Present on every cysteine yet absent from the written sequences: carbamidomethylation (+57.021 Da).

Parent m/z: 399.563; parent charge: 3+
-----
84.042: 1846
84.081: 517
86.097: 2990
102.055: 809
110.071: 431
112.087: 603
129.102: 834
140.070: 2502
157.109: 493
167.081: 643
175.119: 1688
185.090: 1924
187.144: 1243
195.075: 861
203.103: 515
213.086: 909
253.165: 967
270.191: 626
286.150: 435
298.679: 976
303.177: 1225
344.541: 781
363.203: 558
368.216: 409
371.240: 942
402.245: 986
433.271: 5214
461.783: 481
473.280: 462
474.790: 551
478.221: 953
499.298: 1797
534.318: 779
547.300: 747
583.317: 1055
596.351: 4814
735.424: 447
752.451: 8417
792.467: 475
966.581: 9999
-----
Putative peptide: ETTIRPPVQR
Assignment confidence: firm, 99%
Also possible: none in contention
Modified residues: none; Elemental formula: C51H89N17O16; Bond coverage: 9 of 9; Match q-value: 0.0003; Species: Sordaria macrospora; Precursor neutral mass: 1195.667 Da; Termini: one end was not made by the enzyme; Order taken from the database: none
Matched peaks: 175.12 is y1, 303.18 is y2, 402.25 is y3, 499.30 is y4, 596.35 is y5, 298.68 is y5 2+, 752.45 is y6, 433.27 is y7 2+, 966.58 is y8, 534.32 is y9 2+, 157.11 is y1-H2O, 286.15 is y2-NH3, 735.42 is y6-NH3, 368.22 is y6-NH3 2+, 474.79 is y8-H2O 2+, 213.09 is b2-H2O, 583.32 is b5-H2O, 102.06 is a1, 203.10 is a2, 270.19 is IR internal, 371.24 is TIR internal, 86.10 is immonium L/I, 112.09 is immonium R-NH3

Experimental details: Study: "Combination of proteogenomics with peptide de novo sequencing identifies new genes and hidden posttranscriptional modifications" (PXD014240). In terms of species, the sample is from Sordaria macrospora. Proteins were cut into peptides with trypsin.